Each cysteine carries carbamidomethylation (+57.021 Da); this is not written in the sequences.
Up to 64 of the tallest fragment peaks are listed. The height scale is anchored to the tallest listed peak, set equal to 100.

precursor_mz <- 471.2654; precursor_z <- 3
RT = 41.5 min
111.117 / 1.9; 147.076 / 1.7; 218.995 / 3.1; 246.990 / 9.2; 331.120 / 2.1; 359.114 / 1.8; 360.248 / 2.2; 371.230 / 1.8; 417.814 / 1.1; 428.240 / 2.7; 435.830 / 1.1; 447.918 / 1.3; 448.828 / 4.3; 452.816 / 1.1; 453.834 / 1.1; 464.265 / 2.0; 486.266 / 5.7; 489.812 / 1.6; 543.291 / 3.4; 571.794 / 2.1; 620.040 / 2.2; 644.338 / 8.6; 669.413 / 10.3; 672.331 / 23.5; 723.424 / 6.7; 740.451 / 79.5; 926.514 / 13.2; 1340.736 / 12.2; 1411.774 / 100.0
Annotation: 1411.774 [parent] | 740.451 [y7] | 672.331 [b6] | 926.514 [y9] | 644.338 [a6] | 723.424 [y7-NH3] | 486.266 [b4] | 543.291 [b5] | 571.794 [y11 2+] | 147.076 [y2]
Suggested sequence: LRTDGEPRARLGA
Conf.: 90%
Lower-ranked matches: -
Modifications: none; Formula: C58H102N22O19; Calculated monoisotopic mass: 1410.7692 Da; Precursor error: +3.7 ppm; Matched intensity: 80%; Bond coverage: 5 of 12; Source protein: Cholecystokinin (Cck, P09240); Protein positions: 48-60; Protein's organism: Mus musculus; Observed mass: 1410.774 Da

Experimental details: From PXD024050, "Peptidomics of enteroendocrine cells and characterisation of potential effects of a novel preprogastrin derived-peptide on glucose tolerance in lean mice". Taxonomy: Mus musculus. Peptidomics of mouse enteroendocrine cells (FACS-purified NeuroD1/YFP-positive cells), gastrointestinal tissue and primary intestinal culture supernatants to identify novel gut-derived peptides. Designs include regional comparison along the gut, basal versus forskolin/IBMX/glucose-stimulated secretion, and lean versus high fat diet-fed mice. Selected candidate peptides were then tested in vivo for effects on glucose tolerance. The analysis was done without digesting the sample with a protease. Analysis was carried out on Q Exactive.